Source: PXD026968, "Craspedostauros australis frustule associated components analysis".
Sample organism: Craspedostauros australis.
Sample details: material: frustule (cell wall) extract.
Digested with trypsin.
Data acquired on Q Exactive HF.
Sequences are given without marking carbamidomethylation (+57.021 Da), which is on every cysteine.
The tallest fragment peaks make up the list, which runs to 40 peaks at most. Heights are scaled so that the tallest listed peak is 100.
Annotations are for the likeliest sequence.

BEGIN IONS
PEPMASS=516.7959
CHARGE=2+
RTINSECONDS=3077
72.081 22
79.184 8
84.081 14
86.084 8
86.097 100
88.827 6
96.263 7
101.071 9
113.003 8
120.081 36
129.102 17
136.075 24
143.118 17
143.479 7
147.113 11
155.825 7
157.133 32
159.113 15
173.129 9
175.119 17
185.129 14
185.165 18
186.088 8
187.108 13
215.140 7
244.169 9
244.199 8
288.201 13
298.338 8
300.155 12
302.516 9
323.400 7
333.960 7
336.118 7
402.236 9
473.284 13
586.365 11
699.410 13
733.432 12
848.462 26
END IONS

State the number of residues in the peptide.
9 amino acid residues.

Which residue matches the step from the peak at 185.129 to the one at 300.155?
It works out to 115.026, which fits aspartate (D) (residue mass 115.027).

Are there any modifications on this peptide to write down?
No, none.

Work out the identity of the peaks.
86.097 = imm. L/I | 120.081 = imm. F | 157.133 = a(2) | 175.119 = y(1) | 185.129 = b(2) | 186.088 = internal-AN | 300.155 = b(3) | 473.284 = y(4) | 586.365 = y(5) | 733.432 = y(6) | 848.462 = y(7)

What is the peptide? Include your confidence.
AIDFILANR - very strong

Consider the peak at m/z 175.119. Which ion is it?
Peak m/z 175.119 -> y(1): the last residue (R), charge 1+.

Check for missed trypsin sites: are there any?
None were missed.

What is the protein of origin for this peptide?
Uncharacterized protein (CAUS1442_LOCUS9349, A0A7R9ZPS0), residues 45 to 53.